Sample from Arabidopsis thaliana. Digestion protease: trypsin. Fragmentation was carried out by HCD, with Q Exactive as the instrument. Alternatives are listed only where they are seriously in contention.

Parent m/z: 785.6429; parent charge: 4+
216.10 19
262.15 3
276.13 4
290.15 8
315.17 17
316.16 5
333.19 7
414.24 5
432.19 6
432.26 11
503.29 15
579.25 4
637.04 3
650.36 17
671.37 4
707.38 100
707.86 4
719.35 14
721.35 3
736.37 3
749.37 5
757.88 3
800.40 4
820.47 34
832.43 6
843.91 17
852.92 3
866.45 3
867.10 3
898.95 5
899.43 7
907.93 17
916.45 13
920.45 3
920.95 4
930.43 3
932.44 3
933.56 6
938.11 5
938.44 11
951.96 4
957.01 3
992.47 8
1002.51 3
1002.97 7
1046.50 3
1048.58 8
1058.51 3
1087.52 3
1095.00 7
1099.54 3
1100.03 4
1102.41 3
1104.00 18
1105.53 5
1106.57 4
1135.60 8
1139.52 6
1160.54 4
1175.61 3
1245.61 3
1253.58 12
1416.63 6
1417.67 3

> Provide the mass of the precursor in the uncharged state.
The calculation (m/z − 1.00728) × 4 returns 3138.542 Da.

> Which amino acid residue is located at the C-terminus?
Residue: arginine (R).

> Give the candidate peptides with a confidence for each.
1. SQVVKEGYTIHGNTGDQW(kyn)SDLLGFAVASR (good)

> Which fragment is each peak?
216.10 → b2
262.15 → y2
276.13 → int. GFA
315.17 → b3
316.16 → y3-17
333.19 → y3
414.24 → b4
432.26 → y4
503.29 → y5
650.36 → y6
671.37 → b6
707.38 → y7
749.37 → b14-17^2+
757.88 → b14^2+
820.47 → y8
843.91 → b16^2+
899.43 → b17-17^2+
907.93 → b17^2+
920.95 → y17^2+
933.56 → y9
1002.97 → b18^2+
1046.50 → b19^2+
1048.58 → y10
1095.00 → b20-18^2+
1104.00 → b20^2+
1135.60 → y11
1160.54 → b21^2+
1245.61 → b23^2+

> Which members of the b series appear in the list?
b2, b3, b4, b6, b14, b16, b17, b18, b19, b20, b21 and b23.

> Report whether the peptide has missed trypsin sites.
1, C-terminal to K5.